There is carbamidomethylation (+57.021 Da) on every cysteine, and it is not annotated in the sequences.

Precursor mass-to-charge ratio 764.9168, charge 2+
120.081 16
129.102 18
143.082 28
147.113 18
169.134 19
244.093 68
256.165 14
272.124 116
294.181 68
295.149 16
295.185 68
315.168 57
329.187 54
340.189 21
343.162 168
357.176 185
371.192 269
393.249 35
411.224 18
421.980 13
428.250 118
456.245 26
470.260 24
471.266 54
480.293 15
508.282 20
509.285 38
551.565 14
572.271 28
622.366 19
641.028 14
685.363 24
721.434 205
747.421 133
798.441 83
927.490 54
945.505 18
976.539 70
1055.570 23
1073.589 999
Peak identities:
y_1 +K 147.113
y_8 976.539
y_9 +P 1073.589
b_3 +VGD 272.124
b_4 +A 343.162
b_5 +I 456.245
y_9-H2O 1055.570
a_2 129.102
a_4 315.168
a_5 428.250
internal GDA 244.093
internal GDAI 357.176
internal PPTFE 572.271
immonium F 120.081
Call: VGDAIPPTFELLEK
Conf.: fairly high
Close rivals: none in contention
PTMs: none
Precursor mass error: +0.4 ppm
Intensity explained: 59%
Backbone bonds with an ion: 5 of 13
From protein: phosphatidylinositol-3,5-bisphosphate 3-phosphatase (LOC113500002, A0A7E5W8A9)
Location: 619-632
Measured neutral mass: 1527.819 Da

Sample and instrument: The study covers Spodoptera frugiperda and Trichoplusia ni. Proteins were cut into peptides with trypsin. Where isotope peaks gave a fragment's charge, it was converted to its singly charged m/z.